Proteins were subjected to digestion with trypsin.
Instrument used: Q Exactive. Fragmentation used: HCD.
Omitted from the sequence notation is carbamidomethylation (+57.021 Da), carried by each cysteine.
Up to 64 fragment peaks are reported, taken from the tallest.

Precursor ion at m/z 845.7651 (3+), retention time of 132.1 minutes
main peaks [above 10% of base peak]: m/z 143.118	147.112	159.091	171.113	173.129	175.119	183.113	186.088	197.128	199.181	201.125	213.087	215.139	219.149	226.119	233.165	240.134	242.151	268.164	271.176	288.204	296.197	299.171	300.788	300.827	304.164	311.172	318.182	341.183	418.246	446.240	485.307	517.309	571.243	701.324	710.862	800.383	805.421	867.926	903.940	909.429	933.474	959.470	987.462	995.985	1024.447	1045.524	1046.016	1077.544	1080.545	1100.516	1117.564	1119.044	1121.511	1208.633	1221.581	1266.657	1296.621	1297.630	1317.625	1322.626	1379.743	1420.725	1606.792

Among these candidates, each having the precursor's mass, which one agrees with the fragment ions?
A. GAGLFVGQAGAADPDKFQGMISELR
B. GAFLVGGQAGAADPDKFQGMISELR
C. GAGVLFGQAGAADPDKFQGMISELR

GAGLFVGQAGAADPDKFQGMISELR, choice A.

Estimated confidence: 0.90
Interpreted peaks: {"175.119": "y_1", "288.204": "y_2", "805.421": "y_7", "933.474": "y_8", "1080.545": "y_9", "1208.633": "y_10", "1420.725": "y_12", "710.862": "y_12²⁺", "1606.792": "y_14", "867.926": "y_16²⁺", "995.985": "y_19²⁺", "1045.524": "y_20²⁺", "1119.044": "y_21²⁺", "186.088": "b_3", "299.171": "b_4", "446.240": "b_5", "271.176": "y_2-NH3", "987.462": "y_19-NH3²⁺", "418.246": "a_5", "242.151": "internal-AGL", "304.164": "internal-FVG", "318.182": "internal-GLF", "341.183": "internal-PDK"}